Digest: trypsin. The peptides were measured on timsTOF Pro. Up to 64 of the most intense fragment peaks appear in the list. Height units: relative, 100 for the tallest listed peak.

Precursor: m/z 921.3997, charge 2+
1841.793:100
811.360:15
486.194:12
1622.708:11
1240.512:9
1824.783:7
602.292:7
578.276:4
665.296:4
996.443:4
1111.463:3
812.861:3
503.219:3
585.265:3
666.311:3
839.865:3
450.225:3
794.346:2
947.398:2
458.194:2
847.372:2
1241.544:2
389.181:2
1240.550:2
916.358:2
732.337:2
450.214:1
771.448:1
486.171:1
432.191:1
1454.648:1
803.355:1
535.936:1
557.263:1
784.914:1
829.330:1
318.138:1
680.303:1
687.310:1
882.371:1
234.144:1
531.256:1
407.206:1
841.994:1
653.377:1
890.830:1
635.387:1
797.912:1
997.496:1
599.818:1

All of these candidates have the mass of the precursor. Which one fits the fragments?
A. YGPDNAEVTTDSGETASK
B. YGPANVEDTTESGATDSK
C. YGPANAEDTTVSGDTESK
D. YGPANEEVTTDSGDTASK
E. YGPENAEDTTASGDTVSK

Option B.

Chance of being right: 0.99
Identified fragments: y2 234.144; b4 389.181; y4 450.214; b5-NH3 486.194; b5 503.219; y6 578.276; b6-NH3 585.265; b6 602.292; y8 794.346; y16(2+) 811.360; b8-NH3 829.330; y17(2+) 839.865; b9 947.398; y10 996.443; y11 1111.463; y12 1240.512; p 1841.793